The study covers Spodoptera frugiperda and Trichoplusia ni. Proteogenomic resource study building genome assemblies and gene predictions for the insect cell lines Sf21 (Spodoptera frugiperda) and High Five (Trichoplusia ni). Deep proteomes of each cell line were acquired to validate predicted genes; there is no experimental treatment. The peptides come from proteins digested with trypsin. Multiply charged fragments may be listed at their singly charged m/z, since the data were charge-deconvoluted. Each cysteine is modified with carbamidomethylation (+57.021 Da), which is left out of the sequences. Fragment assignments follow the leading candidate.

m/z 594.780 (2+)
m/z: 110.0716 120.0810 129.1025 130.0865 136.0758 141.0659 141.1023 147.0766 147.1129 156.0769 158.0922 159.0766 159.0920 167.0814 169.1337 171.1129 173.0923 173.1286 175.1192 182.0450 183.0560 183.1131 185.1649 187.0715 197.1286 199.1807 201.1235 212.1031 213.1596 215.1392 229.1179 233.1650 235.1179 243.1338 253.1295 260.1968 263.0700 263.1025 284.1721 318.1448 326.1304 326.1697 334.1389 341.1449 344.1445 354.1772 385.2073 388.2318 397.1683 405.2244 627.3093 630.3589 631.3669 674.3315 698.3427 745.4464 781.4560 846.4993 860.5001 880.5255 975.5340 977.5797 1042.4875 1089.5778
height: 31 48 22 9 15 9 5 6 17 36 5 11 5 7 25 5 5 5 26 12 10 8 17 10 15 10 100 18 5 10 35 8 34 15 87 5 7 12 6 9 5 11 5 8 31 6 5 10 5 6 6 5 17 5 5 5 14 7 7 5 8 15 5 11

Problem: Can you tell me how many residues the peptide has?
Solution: 11 residues.

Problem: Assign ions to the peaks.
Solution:
imm H 110.0716
imm F 120.0810
y1 156.0769
int. AT 173.0923
a2 201.1235
b2 229.1179
y2-H2O 235.1179
y2 253.1295
int. DF 263.1025
b3-H2O 326.1304
int. DFA 334.1389
b3 344.1445
y3 354.1772
y6 627.3093
y7 698.3427

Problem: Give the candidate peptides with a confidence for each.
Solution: {"DLDFATTATPH": 0.99}

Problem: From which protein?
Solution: SFRICE_000182 (SFRICE_000182, A0A2H1W247, Spodoptera frugiperda), residues 97 to 107; number of other genes with the same peptide: 1.

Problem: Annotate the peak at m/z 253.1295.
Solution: m/z 253.1295 = y2; the last 2 residues (PH), charge 1+.

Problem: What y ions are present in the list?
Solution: y1, y2, y3, y6 and y7.

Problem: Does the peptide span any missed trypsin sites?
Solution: No.